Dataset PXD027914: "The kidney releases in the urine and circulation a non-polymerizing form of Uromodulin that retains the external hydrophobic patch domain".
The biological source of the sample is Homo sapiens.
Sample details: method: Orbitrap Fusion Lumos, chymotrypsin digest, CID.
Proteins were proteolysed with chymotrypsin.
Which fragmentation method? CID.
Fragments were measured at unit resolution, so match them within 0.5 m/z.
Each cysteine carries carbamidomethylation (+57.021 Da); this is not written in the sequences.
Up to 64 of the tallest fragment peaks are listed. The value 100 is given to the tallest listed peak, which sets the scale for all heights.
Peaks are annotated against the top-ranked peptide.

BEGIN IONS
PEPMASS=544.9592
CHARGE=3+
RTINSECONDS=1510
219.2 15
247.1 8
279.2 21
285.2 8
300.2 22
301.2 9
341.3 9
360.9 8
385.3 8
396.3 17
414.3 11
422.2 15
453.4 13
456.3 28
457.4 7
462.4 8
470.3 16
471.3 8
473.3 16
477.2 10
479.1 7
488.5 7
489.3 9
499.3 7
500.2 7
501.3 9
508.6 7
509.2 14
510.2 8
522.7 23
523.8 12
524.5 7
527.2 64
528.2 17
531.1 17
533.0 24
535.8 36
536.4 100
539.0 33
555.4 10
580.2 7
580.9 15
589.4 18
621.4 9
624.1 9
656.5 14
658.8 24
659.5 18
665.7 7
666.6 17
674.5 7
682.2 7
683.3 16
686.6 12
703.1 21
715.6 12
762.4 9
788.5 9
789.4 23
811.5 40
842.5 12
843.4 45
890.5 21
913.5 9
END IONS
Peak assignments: precursor-H2O+++ 539.0, y4 456.3, b13++ 703.1, b11++ 589.4, y8++ 422.2, y6 656.5, y8 842.5, y5 555.4, y9 913.5, b5 621.4, b9++ 489.3, y3 385.3, b6++ 360.9, b2 285.2
Hits:
- FHQAHVAGETVARPL | 99%
Modified residues: none | Molecular formula: C73H113N23O20 | Monoisotopic mass: 1631.8532 Da | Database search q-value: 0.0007 | Species: Homo sapiens